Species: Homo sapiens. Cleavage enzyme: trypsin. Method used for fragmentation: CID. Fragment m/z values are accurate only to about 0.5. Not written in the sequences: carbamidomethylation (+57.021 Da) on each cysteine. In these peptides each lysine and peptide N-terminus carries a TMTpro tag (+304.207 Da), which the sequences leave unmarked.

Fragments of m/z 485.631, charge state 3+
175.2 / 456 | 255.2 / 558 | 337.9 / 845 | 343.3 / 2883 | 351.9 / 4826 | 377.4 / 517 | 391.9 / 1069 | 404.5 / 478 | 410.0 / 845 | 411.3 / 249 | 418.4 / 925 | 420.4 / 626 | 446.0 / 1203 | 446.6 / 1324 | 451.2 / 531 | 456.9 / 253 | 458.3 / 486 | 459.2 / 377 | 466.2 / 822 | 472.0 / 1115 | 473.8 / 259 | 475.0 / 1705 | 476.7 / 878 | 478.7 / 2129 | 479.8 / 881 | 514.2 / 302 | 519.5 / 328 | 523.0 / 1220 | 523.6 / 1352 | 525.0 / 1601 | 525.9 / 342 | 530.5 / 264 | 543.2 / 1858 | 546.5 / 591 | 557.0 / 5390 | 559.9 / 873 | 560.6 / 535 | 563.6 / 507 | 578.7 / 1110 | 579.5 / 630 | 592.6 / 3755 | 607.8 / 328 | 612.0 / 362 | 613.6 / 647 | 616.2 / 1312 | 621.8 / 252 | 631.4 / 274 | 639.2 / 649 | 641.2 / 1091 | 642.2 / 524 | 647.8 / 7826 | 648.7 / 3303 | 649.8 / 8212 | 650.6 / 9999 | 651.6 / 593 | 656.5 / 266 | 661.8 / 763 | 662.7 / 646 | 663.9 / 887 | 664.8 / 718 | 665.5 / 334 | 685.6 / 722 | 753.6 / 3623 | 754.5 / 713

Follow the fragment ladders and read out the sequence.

With m/z 485.631 and charge 3+, the precursor has a neutral mass of 1453.871 Da.

Take water plus a proton (19.018) as the start and read the y series from the C-terminus:
y1 175.2: +156.2 = R
y3 343.3: +168.1 = a mass that would fit A + P
y5 543.2: +199.9 = a mass that would fit A + E, or L/I + S, or T + V
y6 656.5: +113.3 = L/I
y7 753.6: +97.1 = P
End of the y ladder to MH+: 701.3 = residues left unassigned

b series, N-terminal end first, starting from the mass of a proton (1.007):
b1 418.4: +417.4 = L/I with the terminal +304.21
b2 546.5: +128.1 = Q

The complement of y 753.6 lies 155.8 from b 546.5: R

Result: LQRPL(199.9 Da)(168.1 Da)R, incomplete where a mass is shown. Any L could be I.

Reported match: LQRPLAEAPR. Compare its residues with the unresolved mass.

199.9: AE, 200.080 by calculation
168.1: AP, 168.090 by calculation
Total: 1453.869 Da calculated, 1453.871 Da from the precursor.

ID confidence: 99%
Interpreted peaks: {"175.2": "y1 +R", "343.3": "y3 +AP", "543.2": "y5 +AE", "656.5": "y6 +L", "753.6": "y7 +P", "377.4": "y7++", "519.5": "y9++ +QR", "418.4": "b1 +L", "546.5": "b2 +Q", "351.9": "b3++ +R", "456.9": "b5++ +PL", "557.0": "b7++ +AE", "592.6": "b8++ +A", "641.2": "b9++ +P", "685.6": "b3-NH3", "754.5": "y7 iso1"}